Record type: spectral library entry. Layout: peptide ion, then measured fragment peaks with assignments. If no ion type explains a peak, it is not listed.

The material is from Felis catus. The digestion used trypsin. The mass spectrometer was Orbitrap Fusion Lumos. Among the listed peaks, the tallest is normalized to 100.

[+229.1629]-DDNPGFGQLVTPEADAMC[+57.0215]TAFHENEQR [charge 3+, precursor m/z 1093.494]
120.081 = 37.3 "Imm-F"; 175.119 = 13.0 "y1"; 227.103 = 15.2 "int. PE"; 298.139 = 11.9 "int. PEA";
314.205 = 13.5 "int. LVT"; 460.226 = 40.3 "b2"; 546.268 = 22.3 "y4"; 574.267 = 84.5 "b3";
675.305 = 19.9 "y5"; 728.343 = 100.0 "b5"; 812.368 = 28.5 "y6"; 847.415 = 15.2 "a6";
875.409 = 42.5 "b6"; 932.429 = 37.4 "b7"; 959.433 = 30.6 "y7"; 1032.500 = 12.5 "a8";
1060.489 = 70.6 "b8"; 1131.511 = 32.2 "y9"; 1173.572 = 36.4 "b9"; 1291.552 = 19.0 "y10";
1422.590 = 24.7 "y11"
Probability correct: 99%

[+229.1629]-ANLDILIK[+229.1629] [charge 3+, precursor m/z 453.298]
230.170 = 10.8 "whole tag"; 301.208 = 3.2 "b1"; 376.275 = 53.0 "y1"; 415.250 = 13.8 "b2";
489.359 = 48.6 "y2"; 500.339 = 2.9 "a3"; 528.333 = 7.9 "b3"; 602.443 = 15.2 "y3";
643.360 = 100.0 "b4"; 715.525 = 2.5 "y4"; 728.450 = 4.0 "a5"; 756.445 = 27.0 "b5";
812.538 = 1.9 "y5-H2O"; 869.530 = 5.4 "b6"
Probability correct: 99%

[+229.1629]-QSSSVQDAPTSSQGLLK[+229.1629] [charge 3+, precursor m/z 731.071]
230.170 = 76.4 "whole tag"; 376.276 = 81.5 "y1"; 489.361 = 41.1 "y2"; 602.443 = 33.3 "y3";
619.325 = 41.8 "b4"; 659.466 = 54.9 "y4"; 718.395 = 38.1 "b5"; 961.481 = 100.0 "b7";
961.586 = 27.7 "y7"; 1032.515 = 79.3 "b8"
Probability correct: 99%

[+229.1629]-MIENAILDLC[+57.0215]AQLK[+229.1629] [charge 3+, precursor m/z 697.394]
133.042 = 8.0 "Imm-C(cam)"; 229.118 = 6.0 "int. LD"; 230.169 = 14.5 "whole tag"; 342.201 = 6.0 "int. ILD";
360.133 = 5.5 "int. C[+57.0215]AQ"; 361.210 = 6.8 "b1"; 376.275 = 62.4 "y1"; 474.294 = 9.4 "b2";
489.359 = 39.4 "y2"; 600.390 = 9.4 "y3-NH3"; 603.336 = 14.0 "b3"; 617.417 = 28.1 "y3";
688.453 = 32.5 "y4"; 717.378 = 42.7 "b4"; 760.420 = 9.8 "a5"; 788.415 = 100.0 "b5";
848.483 = 28.5 "y5"; 901.498 = 43.7 "b6"; 961.565 = 4.5 "y6"; 1014.581 = 8.7 "b7";
1076.592 = 7.4 "y7"; 1129.607 = 39.3 "b8"; 1242.691 = 4.5 "b9"
Probability correct: 99%

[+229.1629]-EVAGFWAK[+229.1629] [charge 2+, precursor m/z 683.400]
120.080 = 18.6 "Imm-F"; 230.170 = 98.8 "whole tag"; 331.217 = 36.7 "a1"; 359.212 = 94.1 "b1";
376.275 = 100.0 "y1"; 430.285 = 12.8 "a2"; 447.312 = 46.6 "y2"; 458.280 = 56.0 "b2";
529.318 = 48.6 "b3"; 586.338 = 40.6 "b4"; 633.391 = 43.2 "y3"; 705.413 = 31.1 "a5";
733.406 = 51.7 "b5"; 780.461 = 15.6 "y4"; 837.478 = 51.0 "y5"; 891.487 = 28.8 "y6-NH3";
908.517 = 67.1 "y6"; 919.484 = 49.5 "b6"; 990.518 = 15.9 "b7"; 1007.583 = 56.5 "y7"
Probability correct: 99%